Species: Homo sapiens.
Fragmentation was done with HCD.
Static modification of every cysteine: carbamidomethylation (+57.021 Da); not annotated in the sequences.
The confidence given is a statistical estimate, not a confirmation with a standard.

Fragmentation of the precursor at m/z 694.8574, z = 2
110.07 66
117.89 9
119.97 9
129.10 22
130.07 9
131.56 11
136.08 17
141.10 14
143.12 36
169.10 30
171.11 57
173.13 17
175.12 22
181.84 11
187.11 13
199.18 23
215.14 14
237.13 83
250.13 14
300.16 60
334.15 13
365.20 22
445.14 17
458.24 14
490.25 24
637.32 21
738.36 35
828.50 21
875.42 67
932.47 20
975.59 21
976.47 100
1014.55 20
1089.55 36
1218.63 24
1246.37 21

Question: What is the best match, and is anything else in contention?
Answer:
* AVEITHTFWER (prob. 0.99)

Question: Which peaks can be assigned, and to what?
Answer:
976.47	y7
875.42	y6
110.07	immonium H
300.16	b3
171.11	b2
143.12	a2
1089.55	y8
738.36	y5
490.25	y3
175.12	y1
637.32	y4
215.14	internal IT